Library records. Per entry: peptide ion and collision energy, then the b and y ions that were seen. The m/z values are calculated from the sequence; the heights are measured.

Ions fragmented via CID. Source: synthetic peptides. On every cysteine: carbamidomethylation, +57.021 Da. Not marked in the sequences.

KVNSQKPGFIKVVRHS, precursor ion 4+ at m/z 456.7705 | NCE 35
166.764;1[y4(3+)] 199.787;1[y5(3+)] 200.109;1[y3(2+)] 215.126;1[b4(2+)] 228.171;2[b2] 229.138;1[b6(3+)]
242.485;1[y6(3+)] 243.109;2[y2] 249.643;2[y4(2+)] 261.489;1[b7(3+)] 279.156;1[b5(2+)] 280.180;1[y7(3+)]
280.496;1[b8(3+)] 299.177;31[y5(2+)] 329.203;1[y8(3+)] 342.214;3[b3] 343.203;3[b6(2+)] 348.210;1[y9(3+)]
363.224;6[y6(2+)] 367.213;2[b10(3+)] 380.561;58[y10(3+)] 391.730;1[b7(2+)] 399.210;8[y3] 409.912;2[b11(3+)]
419.767;9[y7(2+)] 423.259;9[y11(3+)] 429.246;10[b4] 442.935;17[b12(3+)] 465.945;1[y12(3+)] 475.957;3[b13(3+)]
493.301;4[y8(2+)] 493.775;5[b9(2+)] 494.956;8[y13(3+)] 498.278;32[y4] 521.811;8[y9(2+)] 527.991;13[b14(3+)]
532.970;69[y14(3+)] 550.317;10[b10(2+)] 557.304;11[b5] 565.993;81[y15(3+)] 570.338;100[y10(2+)] 573.677;30[b15(3+)]
597.347;32[y5] 614.364;27[b11(2+)] 634.385;10[y11(2+)] 685.399;8[b6] 698.415;2[y12(2+)] 713.432;1[b13(2+)]
725.442;6[y6] 741.931;5[y13(2+)] 782.452;1[b7] 791.483;1[b14(2+)] 798.952;1[y14(2+)] 838.526;1[y7]
839.473;1[b8] 985.594;1[y8] 986.542;1[b9] 1042.616;1[y9] 1099.626;1[b10] 1139.668;1[y10]
1227.721;1[b11] 1425.858;1[b13]

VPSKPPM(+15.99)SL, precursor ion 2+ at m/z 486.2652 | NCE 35
197.128;5[b2] 219.134;1[y2] 255.158;1[b5(2+)] 284.160;1[b3] 303.684;1[b6(2+)] 366.169;1[y3]
377.202;2[b7(2+)] 388.205;1[y7(2+)] 412.255;5[b4] 420.718;2[b8(2+)] 436.731;100[y8(2+)] 463.222;1[y4]
509.308;1[b5] 560.275;6[y5] 606.361;1[b6] 688.370;1[y6] 753.396;2[b7] 775.402;14[y7]
840.428;1[b8] 872.455;4[y8]

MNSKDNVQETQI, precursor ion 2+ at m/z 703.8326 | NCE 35
246.091;3[b2] 260.160;6[y2] 333.123;3[b3] 361.208;13[y3] 395.182;2[b7(2+)] 459.211;2[b8(2+)]
461.218;2[b4] 490.251;9[y4] 523.732;6[b9(2+)] 574.256;15[b10(2+)] 576.245;10[b5] 581.291;8[y10(2+)]
618.309;43[y5] 638.285;100[b11(2+)] 638.312;100[y11(2+)] 690.288;11[b6] 717.378;4[y6] 789.356;47[b7]
831.421;4[y7] 917.415;31[b8] 946.448;3[y8] 1046.457;32[b9] 1074.543;5[y9] 1147.505;26[b10]
1161.575;9[y10] 1275.563;3[b11] 1275.618;3[y11]

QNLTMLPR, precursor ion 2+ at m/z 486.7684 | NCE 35
175.119;5[y1] 243.109;12[b2] 272.172;93[y2] 309.176;2[y5(2+)] 356.193;17[b3] 365.718;3[y6(2+)]
385.256;100[y3] 457.241;6[b4] 516.296;45[y4] 588.281;4[b5] 617.344;63[y5] 701.365;6[b6]
730.428;24[y6] 798.418;2[b7] 844.471;3[y7]

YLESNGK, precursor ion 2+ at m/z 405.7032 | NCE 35
147.113;2[y1] 203.108;1[y4(2+)] 204.134;2[y2] 277.155;39[b2] 318.177;2[y3] 324.172;1[y6(2+)]
406.197;1[b3] 493.229;1[b4] 534.252;100[y5] 607.272;1[b5] 647.336;10[y6] 664.294;3[b6]

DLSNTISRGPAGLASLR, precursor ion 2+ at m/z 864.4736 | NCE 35
288.203;1[y2] 316.150;1[b3] 375.235;1[y3] 421.248;1[y9(2+)] 430.193;1[b4] 444.233;1[b8(2+)]
446.272;1[y4] 499.299;1[y10(2+)] 521.270;1[b10(2+)] 531.241;1[b5] 559.356;1[y5] 585.299;1[b12(2+)]
599.357;2[y12(2+)] 616.378;3[y6] 641.841;1[b13(2+)] 644.325;1[b6] 649.881;2[y13(2+)] 677.360;1[b14(2+)]
687.415;1[y7] 706.902;1[y14(2+)] 720.876;1[b15(2+)] 731.357;1[b7] 750.418;3[y15(2+)] 777.418;1[b16(2+)]
784.468;8[y8] 806.960;100[y16(2+)] 841.489;18[y9] 887.458;4[b8] 944.480;2[b9] 997.590;1[y10]
1041.532;1[b10] 1084.622;2[y11] 1112.569;2[b11] 1169.591;2[b12] 1197.706;1[y12] 1282.675;4[b13]
1298.754;1[y13] 1353.712;4[b14] 1412.797;1[y14] 1440.744;2[b15] 1499.829;1[y15] 1553.828;5[b16]
1612.913;1[y16]

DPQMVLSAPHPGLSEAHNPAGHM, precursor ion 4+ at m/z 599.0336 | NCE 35
208.092;1[y4(2+)] 213.087;3[b2] 255.115;1[y7(3+)] 287.117;2[y2] 341.146;11[b3] 344.139;4[y3]
350.819;1[y10(3+)] 382.169;3[y7(2+)] 388.514;1[y11(3+)] 407.521;1[y12(3+)] 415.176;1[y4] 417.687;10[y8(2+)]
439.872;2[y13(3+)] 472.186;18[b4] 482.209;3[y9(2+)] 485.558;21[y14(3+)] 512.229;18[y5] 517.909;14[y15(3+)]
525.725;11[y10(2+)] 538.763;9[b10(2+)] 570.599;100[y17(3+)] 571.254;52[b5] 582.267;11[y11(2+)] 587.290;13[b11(2+)]
589.954;17[b17(3+)] 608.293;1[y18(3+)] 610.777;2[y12(2+)] 615.800;1[b12(2+)] 626.271;8[y6] 627.969;11[b18(3+)]
641.316;70[y19(3+)] 659.304;32[y13(2+)] 660.320;9[b19(3+)] 672.342;5[b13(2+)] 683.999;14[b20(3+)] 684.339;14[b6]
684.996;45[y20(3+)] 703.006;4[b21(3+)] 727.682;14[y21(3+)] 727.833;14[y14(2+)] 748.692;14[b22(3+)] 760.033;4[y22(3+)]
763.330;3[y7] 771.371;20[b7] 776.360;38[y15(2+)] 780.380;8[b15(2+)] 811.878;9[y16(2+)] 834.368;2[y8]
842.408;4[b8] 855.394;30[y17(2+)] 884.428;3[b17(2+)] 911.936;19[y18(2+)] 939.460;1[b9] 941.449;1[b18(2+)]
961.471;4[y19(2+)] 963.410;1[y9] 1025.494;1[b20(2+)] 1050.442;1[y10] 1054.005;1[b21(2+)] 1076.519;1[b10]
1091.020;1[y21(2+)] 1122.534;1[b22(2+)] 1163.526;1[y11] 1220.548;1[y12] 1317.600;1[y13] 1454.659;1[y14]

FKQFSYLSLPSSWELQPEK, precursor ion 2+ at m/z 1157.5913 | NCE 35
373.208;6[y3] 404.229;1[b3] 501.267;1[y4] 551.298;1[b4] 552.272;1[y9(2+)] 606.327;1[b10(2+)]
614.351;2[y5] 638.330;1[b5] 657.340;1[y11(2+)] 693.359;1[b12(2+)] 743.393;2[y6] 757.398;1[y13(2+)]
786.398;1[b13(2+)] 801.393;5[b6] 850.920;1[b14(2+)] 882.446;1[y15(2+)] 907.462;1[b15(2+)] 914.477;16[b7]
929.473;2[y7] 971.491;1[b16(2+)] 1001.509;10[b8] 1016.505;2[y8] 1020.017;1[b17(2+)] 1084.057;3[y18(2+)]
1084.539;3[b18(2+)] 1103.537;3[y9] 1114.593;55[b9] 1200.589;100[y10] 1211.646;1[b10] 1298.678;1[b11]
1313.674;17[y11] 1385.710;1[b12] 1400.706;30[y12] 1513.790;14[y13] 1571.789;2[b13] 1676.853;6[y14]
1700.832;2[b14] 1763.885;5[y15] 1813.916;4[b15] 1910.953;4[y16] 1941.974;16[b16]

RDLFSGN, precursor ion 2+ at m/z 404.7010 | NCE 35
133.061;33[y1] 190.082;30[y2] 266.648;1[b4(2+)] 272.135;3[b2] 277.114;61[y3] 310.164;3[b5(2+)]
338.674;2[b6(2+)] 385.219;18[b3] 424.183;14[y4] 532.288;96[b4] 537.267;2[y5] 619.320;75[b5]
652.294;1[y6] 676.341;100[b6]

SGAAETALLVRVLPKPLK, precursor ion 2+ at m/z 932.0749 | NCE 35
260.197;1[y2] 287.135;1[b4] 357.250;21[y3] 416.178;1[b5] 485.345;3[y4] 517.225;2[b6]
525.363;2[y9(2+)] 535.304;1[b11(2+)] 582.397;27[y5] 584.838;2[b12(2+)] 588.262;3[b7] 638.447;2[y11(2+)]
641.380;2[b13(2+)] 689.906;3[b14(2+)] 695.481;6[y6] 701.346;5[b8] 724.490;8[y13(2+)] 753.954;4[b15(2+)]
789.011;5[y14(2+)] 794.550;7[y7] 802.480;10[b16(2+)] 814.430;5[b9] 824.530;5[y15(2+)] 888.559;9[y17(2+)]
913.499;40[b10] 950.651;16[y8] 1049.719;16[y9] 1069.600;9[b11] 1162.803;17[y10] 1168.668;14[b12]
1275.887;10[y11] 1281.753;100[b13] 1346.925;6[y12] 1378.805;3[b14] 1447.972;6[y13] 1506.900;57[b15]
1577.015;2[y14] 1603.953;1[b16] 1648.052;1[y15] 1717.037;1[b17]